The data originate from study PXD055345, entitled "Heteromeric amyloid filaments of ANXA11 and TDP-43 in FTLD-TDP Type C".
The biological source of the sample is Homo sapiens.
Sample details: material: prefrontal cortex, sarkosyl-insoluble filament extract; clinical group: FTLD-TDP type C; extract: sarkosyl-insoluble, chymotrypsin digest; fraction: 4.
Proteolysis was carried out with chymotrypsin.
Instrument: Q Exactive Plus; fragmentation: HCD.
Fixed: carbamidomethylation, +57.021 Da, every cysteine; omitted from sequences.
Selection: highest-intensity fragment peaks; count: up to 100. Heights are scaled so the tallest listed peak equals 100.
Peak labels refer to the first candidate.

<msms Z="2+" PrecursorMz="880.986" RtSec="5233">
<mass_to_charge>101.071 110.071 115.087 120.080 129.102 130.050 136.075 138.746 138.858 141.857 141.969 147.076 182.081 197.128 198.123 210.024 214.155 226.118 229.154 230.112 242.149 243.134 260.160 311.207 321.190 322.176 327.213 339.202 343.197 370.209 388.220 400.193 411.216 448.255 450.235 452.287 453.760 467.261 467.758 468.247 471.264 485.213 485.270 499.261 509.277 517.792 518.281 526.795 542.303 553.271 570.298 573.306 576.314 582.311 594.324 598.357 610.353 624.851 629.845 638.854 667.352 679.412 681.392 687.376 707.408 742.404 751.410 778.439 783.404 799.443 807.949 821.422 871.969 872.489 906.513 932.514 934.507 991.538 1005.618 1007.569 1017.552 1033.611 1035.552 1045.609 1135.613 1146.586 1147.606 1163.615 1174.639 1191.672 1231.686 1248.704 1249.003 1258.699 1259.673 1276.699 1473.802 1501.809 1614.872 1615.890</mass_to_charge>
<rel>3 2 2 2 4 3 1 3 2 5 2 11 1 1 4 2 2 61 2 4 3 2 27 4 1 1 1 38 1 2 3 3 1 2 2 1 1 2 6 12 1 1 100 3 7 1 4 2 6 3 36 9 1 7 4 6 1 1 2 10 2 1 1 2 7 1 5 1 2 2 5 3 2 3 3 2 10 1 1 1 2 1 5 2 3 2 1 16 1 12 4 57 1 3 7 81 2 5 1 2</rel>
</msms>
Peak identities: a(1) (101.071), y(1)-NH3 (130.050), y(1) (147.076), internal PQ-CO (198.123), internal PQ (226.118), internal TQ (230.112), y(2)-H2O (242.149), y(2)-NH3 (243.134), y(2) (260.160), internal RVA (327.213), internal QIP (339.202), internal LTQ (343.197), y(3)-H2O (370.209), y(3) (388.220), b(3) (400.193), b(8)++ (411.216), internal IPQI (452.287), y(4)-H2O (467.261), b(9)++ (467.758), y(4)-NH3 (468.247), a(4) (471.264), y(4) (485.270), b(4) (499.261), b(10)-H2O++ (509.277), b(10)++ (518.281), a(5) (542.303), b(5)-NH3 (553.271), b(5) (570.298), b(11)-H2O++ (573.306), b(11)++ (582.311), internal PPGLTQ (594.324), y(5) (598.357), internal PGLTQI (610.353), b(12)-H2O++ (629.845), b(12)++ (638.854), b(6) (667.352), b(13)++ (687.376), b(14)-H2O++ (742.404), b(14)++ (751.410), b(15)-NH3++ (799.443), b(15)++ (807.949), b(8) (821.422), a(9) (906.513), b(9) (934.507), b(10)-H2O (1017.552), b(10) (1035.552), a(11) (1135.613), b(11)-NH3 (1146.586), b(11) (1163.615), y(11)-NH3 (1174.639), y(11) (1191.672), a(12) (1248.704), b(12)-H2O (1258.699), b(12)-NH3 (1259.673), b(12) (1276.699), b(14) (1501.809), y(15)-NH3 (1615.890)
Candidates: {"QDRVAPPGLTQIPQIQ": 0.99}
PTMs: none | Share of listed intensity explained: 88% | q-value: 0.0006 | Source protein: Sodium/potassium-transporting ATPase subunit beta-1 (ATP1B1, P05026) | Protein positions: 69-84 | Protein's organism: Homo sapiens | Precursor neutral mass: 1759.957 Da | Termini: one end was not made by the enzyme | Residues the ladder does not order: Q1-R3, P7-G8